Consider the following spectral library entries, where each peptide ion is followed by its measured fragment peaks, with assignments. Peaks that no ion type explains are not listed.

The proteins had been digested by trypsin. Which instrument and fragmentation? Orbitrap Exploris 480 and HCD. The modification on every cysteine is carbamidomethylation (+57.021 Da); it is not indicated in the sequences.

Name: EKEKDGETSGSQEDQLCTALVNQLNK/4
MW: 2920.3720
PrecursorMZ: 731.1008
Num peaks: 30
129.103 627 y1-H2O
130.087 146 y1-NH3
133.044 619 immonium C(cam)
147.114 231 y1
240.136 194 b2-H2O
243.110 174 int NQ
244.095 276 int DQ
245.079 162 int ED
261.158 455 y2
355.127 221 int QED-H2O
373.140 138 int QED
374.243 159 y3
616.346 724 y5
629.788 181 b12-H2O++
638.789 210 b12++
703.310 307 b13++
715.415 999 y6
751.823 222 b14-H2O++
760.827 344 b14++
761.331 503 b14++ M+1
815.852 177 b15-H2O++
824.855 895 b15++
828.500 645 y7
872.395 239 b16-H2O++
881.396 208 b16++
899.534 758 y8
1000.586 694 y9
1047.456 199 b19++
1160.619 542 y10
1273.711 175 y11
How sure: 0.99